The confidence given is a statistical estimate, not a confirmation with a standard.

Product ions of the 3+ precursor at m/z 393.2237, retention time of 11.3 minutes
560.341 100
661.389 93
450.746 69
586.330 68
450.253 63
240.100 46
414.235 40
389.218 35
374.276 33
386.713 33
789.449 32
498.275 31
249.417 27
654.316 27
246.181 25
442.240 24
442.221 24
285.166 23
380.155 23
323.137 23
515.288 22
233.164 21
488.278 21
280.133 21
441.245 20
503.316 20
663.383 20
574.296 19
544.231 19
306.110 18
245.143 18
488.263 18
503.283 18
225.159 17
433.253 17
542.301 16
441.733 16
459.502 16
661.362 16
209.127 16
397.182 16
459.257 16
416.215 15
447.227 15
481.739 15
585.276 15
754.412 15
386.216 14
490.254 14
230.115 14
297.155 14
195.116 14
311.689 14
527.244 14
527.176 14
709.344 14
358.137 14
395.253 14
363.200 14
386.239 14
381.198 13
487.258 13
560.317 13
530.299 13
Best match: FLQQTGEKVK
Match confidence: very strong, 99%
Modified residues: none
Elemental formula: C53H88N14O16
Precursor error: -0.8 ppm
Bonds covered: 7 of 9
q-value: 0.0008
Observed mass: 1176.649 Da
Residues the ladder does not order: F1-L2, V9-K10
Annotated peaks: 560.341 [y5+], 661.389 [y6+], 450.746 [y8-NH3++], 450.253 [y8-H2O++], 414.235 [internal GEKV], 389.218 [b3+], 374.276 [y3+], 386.713 [y7-NH3++], 789.449 [y7+], 246.181 [y2+], 233.164 [a2+], 503.316 [y4+], 459.257 [y8++], 416.215 [internal TGEK]

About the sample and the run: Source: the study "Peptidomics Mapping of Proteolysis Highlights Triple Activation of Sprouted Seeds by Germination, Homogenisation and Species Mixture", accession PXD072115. Data were collected on timsTOF Pro.